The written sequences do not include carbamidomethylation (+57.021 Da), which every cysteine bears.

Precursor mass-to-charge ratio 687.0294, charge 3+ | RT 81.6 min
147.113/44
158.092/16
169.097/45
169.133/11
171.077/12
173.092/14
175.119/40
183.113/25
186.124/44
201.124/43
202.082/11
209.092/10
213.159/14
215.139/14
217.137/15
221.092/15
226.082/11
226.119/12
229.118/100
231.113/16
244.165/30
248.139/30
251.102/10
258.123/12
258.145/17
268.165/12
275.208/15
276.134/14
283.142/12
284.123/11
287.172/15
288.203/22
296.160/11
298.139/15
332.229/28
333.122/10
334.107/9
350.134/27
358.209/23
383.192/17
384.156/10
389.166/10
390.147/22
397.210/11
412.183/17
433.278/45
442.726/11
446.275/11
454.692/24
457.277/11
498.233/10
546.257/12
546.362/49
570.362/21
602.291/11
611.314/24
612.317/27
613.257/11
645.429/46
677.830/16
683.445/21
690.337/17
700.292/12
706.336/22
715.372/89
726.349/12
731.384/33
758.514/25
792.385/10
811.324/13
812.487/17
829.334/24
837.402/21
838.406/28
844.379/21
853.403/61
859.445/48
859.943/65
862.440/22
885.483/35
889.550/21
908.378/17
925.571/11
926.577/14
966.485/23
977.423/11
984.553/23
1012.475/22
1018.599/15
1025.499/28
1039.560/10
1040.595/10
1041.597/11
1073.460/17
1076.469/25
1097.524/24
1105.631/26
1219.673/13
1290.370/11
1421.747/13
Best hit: IDLPAENSNSEMIVITGKK
Posterior probability: 0.99
Other possibilities: none
Molecular formula: C88H151N23O31S; Mass error: -0.2 ppm; Cleavages seen: 13 of 18; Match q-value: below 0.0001; Order not shown by the fragments: I1-D2, P4-S8
Identified fragments: b2 = 229.118, y16²⁺ 13C = 859.943, y5 = 546.362, y16²⁺ = 859.445, y6 = 645.429, y4 = 433.278, y1 = 147.113, a2 = 201.124, y3 = 332.229, y10 = 1105.631, y7 = 758.514, y8 = 889.550, int(PAEN) = 412.183, y9 = 1018.599, int(PAE) = 298.139, int(TGK) = 287.172, y2 = 275.208, y11 = 1219.673, int(PAENSN) = 613.257, int(DLPA) = 397.210
Probable second peptide in the scan: YGEYFPGTGDLR, charge 2, m/z 687.82; its peaks: y1 = 175.119, b2 = 221.092, y2 = 288.203, b3 = 350.134, y7 = 715.372, y8 = 862.440, y9 = 1025.499

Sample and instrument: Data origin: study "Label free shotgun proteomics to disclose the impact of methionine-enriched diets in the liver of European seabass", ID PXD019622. Organism(s): Dicentrarchus labrax. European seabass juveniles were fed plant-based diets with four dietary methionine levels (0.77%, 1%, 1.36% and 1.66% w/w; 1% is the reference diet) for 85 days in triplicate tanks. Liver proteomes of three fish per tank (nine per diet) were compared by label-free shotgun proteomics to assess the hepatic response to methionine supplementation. Sample conditions: material: liver; time: 85 days of feeding. Protease: trypsin. Data were collected on Q Exactive.